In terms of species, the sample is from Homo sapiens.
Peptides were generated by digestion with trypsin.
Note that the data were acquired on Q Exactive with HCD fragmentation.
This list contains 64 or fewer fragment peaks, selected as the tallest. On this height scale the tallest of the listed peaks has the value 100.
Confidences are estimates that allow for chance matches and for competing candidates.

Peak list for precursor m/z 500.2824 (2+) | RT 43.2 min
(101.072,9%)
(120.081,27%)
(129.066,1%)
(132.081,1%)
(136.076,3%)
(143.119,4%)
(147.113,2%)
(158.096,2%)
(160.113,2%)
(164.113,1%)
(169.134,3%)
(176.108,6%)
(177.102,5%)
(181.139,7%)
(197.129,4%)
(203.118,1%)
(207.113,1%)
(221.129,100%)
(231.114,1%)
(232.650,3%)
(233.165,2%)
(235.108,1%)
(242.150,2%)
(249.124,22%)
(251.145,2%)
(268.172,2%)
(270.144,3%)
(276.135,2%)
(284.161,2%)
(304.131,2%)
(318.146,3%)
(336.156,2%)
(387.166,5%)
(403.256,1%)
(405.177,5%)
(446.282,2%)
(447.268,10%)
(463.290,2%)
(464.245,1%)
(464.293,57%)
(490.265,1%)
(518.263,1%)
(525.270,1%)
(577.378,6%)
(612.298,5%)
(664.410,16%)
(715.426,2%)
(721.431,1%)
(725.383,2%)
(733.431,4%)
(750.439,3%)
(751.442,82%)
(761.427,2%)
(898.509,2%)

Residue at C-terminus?
Arginine, i.e. R.

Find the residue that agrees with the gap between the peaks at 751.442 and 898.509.
Here the gap is 147.067, a match for phenylalanine (F) with its residue mass of 147.068.

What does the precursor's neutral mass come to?
By the relation M = (m/z − 1.00728) × 2, M is 998.550 Da.

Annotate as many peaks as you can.
a2 = 221.129, y7 = 751.442, y4 = 464.293, imm. F = 120.081, b2 = 249.124, y6 = 664.410, y4-NH3 = 447.268, y1 = 181.139, y5 = 577.378, b4-H2O = 405.177, y7-H2O = 733.431, internal PV = 197.129, internal PV-CO = 169.134, y4++ = 232.650, b3-H2O = 318.146, y2-NH3 = 251.145, b3 = 336.156, internal PVS = 284.161, y4-H2O = 446.282, y2 = 268.172, y8 = 898.509, internal FS = 235.108, y1-NH3 = 164.113, internal FS-CO = 207.113, b2-H2O = 231.114, b5-H2O = 518.263

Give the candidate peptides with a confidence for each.
TFSSIPVSR(+6.02), confident

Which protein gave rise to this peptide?
Cytoplasmic dynein 1 heavy chain 1 (DYNC1H1, Q14204), residues 4160 to 4168.

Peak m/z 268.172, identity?
m/z 268.172 is due to y2, that is, the last 2 residues (SR), charge 1+.